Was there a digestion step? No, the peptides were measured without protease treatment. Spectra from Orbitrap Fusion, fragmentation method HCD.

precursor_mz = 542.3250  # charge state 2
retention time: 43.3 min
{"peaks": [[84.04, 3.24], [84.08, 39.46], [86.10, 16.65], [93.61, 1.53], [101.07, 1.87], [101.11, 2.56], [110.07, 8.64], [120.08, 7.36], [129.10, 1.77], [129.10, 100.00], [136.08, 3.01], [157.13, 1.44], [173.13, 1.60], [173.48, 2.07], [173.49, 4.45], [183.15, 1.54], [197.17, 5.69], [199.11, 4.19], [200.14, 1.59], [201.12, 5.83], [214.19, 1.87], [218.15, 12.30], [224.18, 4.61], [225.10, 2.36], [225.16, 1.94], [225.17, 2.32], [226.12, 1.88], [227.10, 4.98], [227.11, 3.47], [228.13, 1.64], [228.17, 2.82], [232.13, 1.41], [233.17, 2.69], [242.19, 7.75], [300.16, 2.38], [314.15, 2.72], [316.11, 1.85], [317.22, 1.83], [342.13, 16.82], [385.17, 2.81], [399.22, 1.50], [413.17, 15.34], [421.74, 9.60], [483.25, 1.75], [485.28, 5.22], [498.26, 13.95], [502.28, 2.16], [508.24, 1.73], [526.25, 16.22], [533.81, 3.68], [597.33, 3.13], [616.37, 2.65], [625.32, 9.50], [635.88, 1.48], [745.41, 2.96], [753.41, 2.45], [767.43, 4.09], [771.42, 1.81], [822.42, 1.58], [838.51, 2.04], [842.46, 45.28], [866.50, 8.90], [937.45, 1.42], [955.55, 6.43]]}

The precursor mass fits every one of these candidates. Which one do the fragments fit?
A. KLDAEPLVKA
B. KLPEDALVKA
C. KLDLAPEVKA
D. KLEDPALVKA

Option B. Ion matches (b and y): 8 for A, 10 for B, 8 for C and 8 for D.

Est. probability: 0.99
Fragment assignments: 84.04 (immonium E-H2O) | 84.08 (immonium K-NH3) | 86.10 (immonium L/I) | 101.11 (a1) | 200.14 (y2-H2O) | 201.12 (y2-NH3) | 214.19 (a2) | 218.15 (y2) | 224.18 (b2-H2O) | 225.16 (b2-NH3) | 242.19 (b2) | 300.16 (internal DAL) | 316.11 (internal EDA) | 317.22 (y3) | 342.13 (internal PED) | 399.22 (internal DALV) | 413.17 (internal PEDA) | 421.74 (y8^2) | 526.25 (internal PEDAL) | 533.81 (p-NH3^2) | 616.37 (y6) | 625.32 (internal PEDALV) | 745.41 (y7) | 767.43 (b7) | 838.51 (a8) | 842.46 (y8) | 866.50 (b8) | 955.55 (y9)